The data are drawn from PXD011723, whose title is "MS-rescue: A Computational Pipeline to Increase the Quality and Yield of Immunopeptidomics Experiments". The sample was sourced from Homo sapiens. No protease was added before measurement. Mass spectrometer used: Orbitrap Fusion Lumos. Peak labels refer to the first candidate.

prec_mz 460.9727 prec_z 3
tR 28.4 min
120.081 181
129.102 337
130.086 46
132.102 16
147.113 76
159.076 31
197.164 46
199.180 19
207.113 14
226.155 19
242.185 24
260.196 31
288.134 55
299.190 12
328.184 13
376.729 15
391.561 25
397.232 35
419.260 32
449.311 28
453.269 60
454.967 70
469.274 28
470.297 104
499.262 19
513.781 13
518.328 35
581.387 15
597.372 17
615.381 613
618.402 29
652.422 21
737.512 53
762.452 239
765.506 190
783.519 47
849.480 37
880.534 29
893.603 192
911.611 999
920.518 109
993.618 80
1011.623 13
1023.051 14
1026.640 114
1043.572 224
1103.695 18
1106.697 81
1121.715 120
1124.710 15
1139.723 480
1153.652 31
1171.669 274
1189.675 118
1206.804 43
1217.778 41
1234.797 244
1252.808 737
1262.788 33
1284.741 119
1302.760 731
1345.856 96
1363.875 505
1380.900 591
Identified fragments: 129.102 -> y(1)-H2O, 130.086 -> y(1)-NH3, 147.113 -> y(1), 242.185 -> b(2), 260.196 -> y(2), 453.269 -> b(4)-NH3, 454.967 -> parent-H2O³⁺, 470.297 -> b(4), 581.387 -> int PKRAK, 652.422 -> int PKRAKA, 911.611 -> y(8), 1026.640 -> y(9), 1103.695 -> b(10)-H2O, 1121.715 -> b(10), 1139.723 -> y(10), 1206.804 -> a(11), 1217.778 -> b(11)-NH3, 1234.797 -> b(11), 1252.808 -> y(11), 1380.900 -> parent
Suggested sequence: KLIDPKRAKALK
Confidence: confident
Other possibilities: none close
Modified residues: none
Calculated mass: 1379.8977 Da
Cleavages seen: 6 of 11
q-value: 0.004
From protein: Heterogeneous nuclear ribonucleoprotein D-like (HNRNPDL, O14979)
Order not shown by the fragments: P5-A10